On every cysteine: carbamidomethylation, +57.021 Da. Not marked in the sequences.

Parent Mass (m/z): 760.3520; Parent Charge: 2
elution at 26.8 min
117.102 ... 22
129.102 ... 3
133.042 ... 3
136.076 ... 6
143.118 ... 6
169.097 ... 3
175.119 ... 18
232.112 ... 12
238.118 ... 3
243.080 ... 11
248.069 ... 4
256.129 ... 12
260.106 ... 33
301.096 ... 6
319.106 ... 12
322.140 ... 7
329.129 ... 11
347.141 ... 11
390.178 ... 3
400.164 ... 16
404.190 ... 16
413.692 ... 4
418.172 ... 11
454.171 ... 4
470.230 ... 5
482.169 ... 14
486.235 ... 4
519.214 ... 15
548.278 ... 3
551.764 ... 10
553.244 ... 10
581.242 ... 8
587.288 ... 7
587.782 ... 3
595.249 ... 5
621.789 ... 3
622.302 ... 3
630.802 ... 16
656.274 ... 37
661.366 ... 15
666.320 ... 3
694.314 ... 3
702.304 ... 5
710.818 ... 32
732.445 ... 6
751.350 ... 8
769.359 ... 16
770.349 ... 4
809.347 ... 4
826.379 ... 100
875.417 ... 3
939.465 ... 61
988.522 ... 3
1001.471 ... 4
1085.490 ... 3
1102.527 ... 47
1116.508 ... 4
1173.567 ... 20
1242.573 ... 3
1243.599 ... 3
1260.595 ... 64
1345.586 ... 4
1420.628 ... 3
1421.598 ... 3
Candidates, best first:
#1 VCSAYLGLHDNDR | 0.99
Calculated mass: 1518.6885 Da; Error: +0.6 ppm
Fragment assignments: Imm-C(cam) 133.042, Imm-Y 136.076, y1 175.119, a2 232.112, CS internal 248.069, b2 260.106, CSA-H2O internal 301.096, CSA internal 319.106, SAY internal 322.140, b3-H2O 329.129, b3 347.141, a4 390.178, b4-H2O 400.164, y3 404.190, y7++ 413.692, b4 418.172, y8++ 470.230, CSAY internal 482.169, y4 519.214, y9++ 551.764, a5 553.244, b5 581.242, y10++ 587.288, y11-H2O++ 621.789, y11++ 630.802, y5 656.274, b6 694.314, y12-NH3++ 702.304, y12++ 710.818, b7 751.350, y6 769.359, y7-NH3 809.347, y7 826.379, y8 939.465, y9-NH3 1085.490, y9 1102.527, b10 1116.508, y10 1173.567, y11-H2O 1242.573, y11 1260.595, b12 1345.586, y12 1420.628

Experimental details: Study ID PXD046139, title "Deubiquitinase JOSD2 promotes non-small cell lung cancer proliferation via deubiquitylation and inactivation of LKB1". Sample origin: Homo sapiens. Conditions of this sample: material: cell lysate affinity pull-down. Digestion: trypsin. MS2 spectra: HCD, acquired on Q Exactive Plus.